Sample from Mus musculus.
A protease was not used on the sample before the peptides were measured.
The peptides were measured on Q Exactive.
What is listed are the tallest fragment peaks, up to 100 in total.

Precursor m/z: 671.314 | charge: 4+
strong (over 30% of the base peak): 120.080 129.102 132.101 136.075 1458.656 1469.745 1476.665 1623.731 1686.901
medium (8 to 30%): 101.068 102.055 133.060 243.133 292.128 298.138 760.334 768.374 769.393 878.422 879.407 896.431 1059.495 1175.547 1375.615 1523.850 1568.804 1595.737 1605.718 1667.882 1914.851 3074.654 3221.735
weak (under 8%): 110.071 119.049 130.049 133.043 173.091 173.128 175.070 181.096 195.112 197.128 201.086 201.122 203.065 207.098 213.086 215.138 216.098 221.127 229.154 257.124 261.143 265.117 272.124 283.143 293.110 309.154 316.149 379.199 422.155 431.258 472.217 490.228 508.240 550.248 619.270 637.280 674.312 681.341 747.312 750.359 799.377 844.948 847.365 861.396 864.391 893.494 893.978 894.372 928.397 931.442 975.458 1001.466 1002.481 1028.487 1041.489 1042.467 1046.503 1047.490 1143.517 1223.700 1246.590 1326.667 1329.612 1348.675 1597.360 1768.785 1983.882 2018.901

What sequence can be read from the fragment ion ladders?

The precursor has m/z 671.314 and charge 4+, which gives a neutral mass of 2681.227 Da.

The y series is read from the C-terminus and starts from water plus a proton (19.018):
y1 132.101: +113.083 = L/I
y2 261.143: +129.042 = E
y? 681.341: +420.198 = unidentified residues
y? 768.374: +87.033 = S
y? 896.431: +128.057 = Q
y? 1059.495: +163.064 = Y
Last y ion to MH+: 1622.74 = unidentified residues

Here is the b series, read from the N-terminus and starting from a proton (1.007):
b2 203.065: +202.058 = a gap that could be A + M, or D + S
b3 316.149: +113.084 = L/I
b? 760.334: +444.185 = unidentified residues
b? 847.365: +87.031 = S
b? 975.458: +128.093 = K
b? 1046.503: +71.045 = A
b? 1175.547: +129.044 = E
b? 1246.590: +71.043 = A
b? 1375.615: +129.025 = E
b? 1476.665: +101.050 = T
b? 1623.731: +147.066 = F
b? 1914.851: +291.120 = a gap that could be Q + Y

Reading, N- to C-terminus: [gap 202.058]L[gap 444.185]SKAEAETFYQS[gap 420.198]EL (unresolved stretches are given as masses). L stands for leucine or isoleucine, which have the same mass.

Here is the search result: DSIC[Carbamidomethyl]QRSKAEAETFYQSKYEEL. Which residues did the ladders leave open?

202.058 = DS (calculated 202.059)
444.185 = C[Carbamidomethyl]QR (calculated 444.190)
420.198 = KYE (calculated 420.201)
Its calculated mass is 2681.228 Da, and the precursor gives 2681.227.

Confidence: 0.99
Annotated peaks: 132.10 = y1, 261.14 = y2, 681.34 = y5, 768.37 = y6, 896.43 = y7, 1059.50 = y8, 203.07 = b2, 316.15 = b3, 760.33 = b6, 847.37 = b7, 975.46 = b8, 1046.50 = b9, 1175.55 = b10, 1246.59 = b11, 1375.62 = b12, 1476.67 = b13, 1623.73 = b14, 1914.85 = b16, 243.13 = y2-H2O, 750.36 = y6-H2O, 878.42 = y7-H2O, 879.41 = y7-NH3, 1041.49 = y8-H2O, 1042.47 = y8-NH3, 298.14 = b3-H2O, 1028.49 = b9-H2O, 1458.66 = b13-H2O, 1605.72 = b14-H2O, 1768.79 = b15-H2O, 1983.88 = b17-H2O, 175.07 = a2, 1595.74 = a14, 173.09 = internal-AE-CO, 173.13 = internal-SI-CO, 201.09 = internal-AE, 201.12 = internal-SI, 216.10 = internal-QS, 265.12 = internal-YE-CO, 272.12 = internal-AEA, 292.13 = internal-YQ, 293.11 = internal-YE, 422.16 = internal-YEE, 508.24 = internal-SKYE, 550.25 = internal-KYEE, 102.06 = immonium E, 120.08 = immonium F, 133.04 = immonium C(cam), 136.08 = immonium Y